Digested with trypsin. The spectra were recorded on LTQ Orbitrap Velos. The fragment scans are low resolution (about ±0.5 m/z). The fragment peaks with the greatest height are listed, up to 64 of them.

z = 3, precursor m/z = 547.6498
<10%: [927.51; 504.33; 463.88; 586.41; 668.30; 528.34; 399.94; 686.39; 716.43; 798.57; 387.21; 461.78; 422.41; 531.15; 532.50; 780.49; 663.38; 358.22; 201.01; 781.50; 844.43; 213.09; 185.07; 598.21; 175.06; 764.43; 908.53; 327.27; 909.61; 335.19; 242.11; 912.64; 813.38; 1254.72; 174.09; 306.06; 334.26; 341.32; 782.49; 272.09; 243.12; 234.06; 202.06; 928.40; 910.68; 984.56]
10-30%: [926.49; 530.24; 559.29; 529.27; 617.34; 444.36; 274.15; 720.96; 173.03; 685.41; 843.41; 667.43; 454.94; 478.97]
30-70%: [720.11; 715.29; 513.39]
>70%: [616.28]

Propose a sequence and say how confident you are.
IVNTGTVLQVGDGIVR - 0.99

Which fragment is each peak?
ion	m/z
y1	175.06
y2	274.15
y3	387.21
y4	444.36
y5	559.29
y6	616.28
y7	715.29
y7^2+	358.22
y8	843.41
y8^2+	422.41
y9^2+	478.97
y10^2+	528.34
y15^2+	764.43
b2	213.09
b3	327.27
b6	586.41
b7	685.41
b8	798.57
b8^2+	399.94
b9	926.49
b9^2+	463.88
b10^2+	513.39
b13	1254.72
b7-H2O	667.43
b8-H2O	780.49
b9-H2O	908.53
b9-H2O^2+	454.94
b10-H2O^2+	504.33
y6 M+1	617.34
b7 M+1	686.39
y7 M+1	716.43
y8 M+1	844.43
b9 M+1	927.51

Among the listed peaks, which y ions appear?
y1, y2, y3, y4, y5, y6, y7, y8, y9, y10 and y15.

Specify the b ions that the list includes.
b2, b3, b6, b7, b8, b9, b10 and b13.